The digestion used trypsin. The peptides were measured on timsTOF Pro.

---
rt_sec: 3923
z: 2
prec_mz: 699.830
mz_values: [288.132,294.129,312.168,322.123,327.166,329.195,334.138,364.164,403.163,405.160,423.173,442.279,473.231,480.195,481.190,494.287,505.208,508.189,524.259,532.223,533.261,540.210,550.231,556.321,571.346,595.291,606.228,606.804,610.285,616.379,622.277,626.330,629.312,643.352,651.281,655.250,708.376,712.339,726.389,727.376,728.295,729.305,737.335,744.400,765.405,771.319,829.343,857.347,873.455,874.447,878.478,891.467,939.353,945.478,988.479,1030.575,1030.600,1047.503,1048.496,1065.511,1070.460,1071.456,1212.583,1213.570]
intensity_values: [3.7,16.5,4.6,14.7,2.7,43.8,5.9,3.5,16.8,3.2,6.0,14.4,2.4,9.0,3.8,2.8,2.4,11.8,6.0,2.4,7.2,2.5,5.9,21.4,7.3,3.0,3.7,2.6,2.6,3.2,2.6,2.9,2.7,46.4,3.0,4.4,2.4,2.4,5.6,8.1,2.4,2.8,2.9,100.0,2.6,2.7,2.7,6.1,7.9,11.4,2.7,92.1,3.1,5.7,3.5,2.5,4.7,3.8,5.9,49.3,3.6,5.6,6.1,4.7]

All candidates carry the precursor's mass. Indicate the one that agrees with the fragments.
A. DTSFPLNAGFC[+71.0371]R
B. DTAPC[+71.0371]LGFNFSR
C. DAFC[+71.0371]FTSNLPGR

DAFC[+71.0371]FTSNLPGR, listed as C.

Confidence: high, 99%
Peak annotations: y3 at 329.20, y4 at 442.28, y5 at 556.32, y6 at 643.35, y7 at 744.40, y8 at 891.47, y9 at 1065.51, y9^2 at 533.26, y10 at 1212.58, y10^2 at 606.80, b3 at 334.14, b4 at 508.19, b5 at 655.25, b9 at 1070.46, y3-17 at 312.17, y6-17 at 626.33, y7-18 at 726.39, y7-17 at 727.38, y8-18 at 873.46, y8-17 at 874.45, y9-18 at 1047.50, y9-17 at 1048.50, y9-18^2 at 524.26, b8-18 at 939.35, a4 at 480.20, int. FC[+71.0371]-28 at 294.13, int. FC[+71.0371] at 322.12, int. C[+71.0371]FT-18 at 405.16, int. C[+71.0371]FT at 423.17